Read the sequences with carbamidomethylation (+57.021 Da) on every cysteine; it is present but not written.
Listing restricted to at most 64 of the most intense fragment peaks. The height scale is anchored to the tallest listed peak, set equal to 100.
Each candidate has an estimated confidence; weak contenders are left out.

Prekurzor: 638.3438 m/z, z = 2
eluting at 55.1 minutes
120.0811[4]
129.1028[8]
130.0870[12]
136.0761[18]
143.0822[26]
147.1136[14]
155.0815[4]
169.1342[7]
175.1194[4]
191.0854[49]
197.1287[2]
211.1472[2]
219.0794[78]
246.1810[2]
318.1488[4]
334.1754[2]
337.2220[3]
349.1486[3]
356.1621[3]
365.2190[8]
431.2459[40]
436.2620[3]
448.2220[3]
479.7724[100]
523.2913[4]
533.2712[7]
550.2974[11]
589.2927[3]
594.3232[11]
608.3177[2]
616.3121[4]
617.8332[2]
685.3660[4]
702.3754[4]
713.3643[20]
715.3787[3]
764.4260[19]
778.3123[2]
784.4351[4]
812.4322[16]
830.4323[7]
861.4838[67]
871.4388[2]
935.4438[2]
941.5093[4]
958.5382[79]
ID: SMVPPGIANYVK
ID confidence: confident
Alternative assignments: none
Modified residues: none
Chemical formula: C58H94N14O16S
Precursor mass error: +2.9 ppm
Backbone bonds with an ion: 8 of 11
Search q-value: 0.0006
Precursor neutral mass: 1274.673 Da
Order not fixed by the main ion series: S1-M2, G6-I7, N9-Y10
What each peak is:
120.0811[4] [none]
129.1028[8] [y1-H2O]
130.0870[12] [y1-NH3]
136.0761[18] [Imm-Y]
143.0822[26] [none]
147.1136[14] [y1]
155.0815[4] [PG internal]
169.1342[7] [VP-CO internal]
175.1194[4] [none]
191.0854[49] [a2]
197.1287[2] [VP internal]
211.1472[2] [none]
219.0794[78] [b2]
246.1810[2] [y2]
318.1488[4] [b3]
334.1754[2] [none]
337.2220[3] [none]
349.1486[3] [ANY internal]
356.1621[3] [none]
365.2190[8] [PPGI internal]
431.2459[40] [y8 2+]
436.2620[3] [none]
448.2220[3] [ANYV internal]
479.7724[100] [y9 2+]
523.2913[4] [y4]
533.2712[7] [none]
550.2974[11] [PPGIAN internal]
589.2927[3] [none]
594.3232[11] [y5]
608.3177[2] [none]
616.3121[4] [PGIANY internal]
617.8332[2] [none]
685.3660[4] [none]
702.3754[4] [none]
713.3643[20] [none]
715.3787[3] [none]
764.4260[19] [y7]
778.3123[2] [none]
784.4351[4] [none]
812.4322[16] [none]
830.4323[7] [none]
861.4838[67] [y8]
871.4388[2] [none]
935.4438[2] [none]
941.5093[4] [y9-NH3]
958.5382[79] [y9]

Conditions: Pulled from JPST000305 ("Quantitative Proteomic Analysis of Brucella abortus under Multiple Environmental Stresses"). Sampled organism(s): Brucella abortus. Sample conditions: strain: 104-M; material: cells. Proteins were proteolysed with trypsin. MS/MS acquired on Q Exactive.